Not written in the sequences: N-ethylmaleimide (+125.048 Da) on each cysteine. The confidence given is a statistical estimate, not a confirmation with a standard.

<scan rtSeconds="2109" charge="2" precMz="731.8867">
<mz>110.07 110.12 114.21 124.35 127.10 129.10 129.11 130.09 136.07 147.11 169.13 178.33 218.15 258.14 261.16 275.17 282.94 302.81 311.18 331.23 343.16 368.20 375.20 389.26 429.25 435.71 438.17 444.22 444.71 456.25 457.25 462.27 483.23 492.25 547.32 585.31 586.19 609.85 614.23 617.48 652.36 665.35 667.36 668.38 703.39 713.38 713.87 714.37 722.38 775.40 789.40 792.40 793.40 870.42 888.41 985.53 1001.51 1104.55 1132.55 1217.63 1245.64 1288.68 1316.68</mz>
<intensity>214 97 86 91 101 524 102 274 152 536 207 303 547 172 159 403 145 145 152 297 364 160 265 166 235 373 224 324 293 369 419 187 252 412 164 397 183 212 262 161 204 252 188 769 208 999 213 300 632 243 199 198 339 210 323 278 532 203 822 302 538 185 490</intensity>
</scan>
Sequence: RATDQTQSIMLAK (prob. 0.99)
Mods: none
Chemical formula: C60H107N19O21S
Monoisotopic mass: 1461.7610 Da
Error: -1.4 ppm
Matched intensity: 42%
Cleavages seen: 6 of 12
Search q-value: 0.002
Observed mass: 1461.759 Da
Ion assignments: 147.11 y1+; 218.15 y2+; 331.23 y3+; 462.27 y4+; 444.22 b4+; 888.41 b8+; 444.71 b8++; 1001.51 b9+; 1132.55 b10+; 1245.64 b11+; 1316.68 b12+; 129.10 y1-H2O+; 130.09 y1-NH3+; 1217.63 y11-H2O+; 1288.68 y12-H2O+; 311.18 b3-H2O+; 870.42 b8-H2O+; 435.71 b8-H2O++; 492.25 b9-H2O++; 129.11 a1+; 1104.55 a10+; 429.25 internal IMLA

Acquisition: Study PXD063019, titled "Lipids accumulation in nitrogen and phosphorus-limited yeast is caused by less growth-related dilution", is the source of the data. The study covers Yarrowia lipolytica and Rhodotorula toruloides. Conditions of this sample: strain: IFO0880; material: cells; method: label-free data-dependent acquisition, Orbitrap Fusion Lumos. Digestion of the proteins employed trypsin. Fragmentation method: HCD.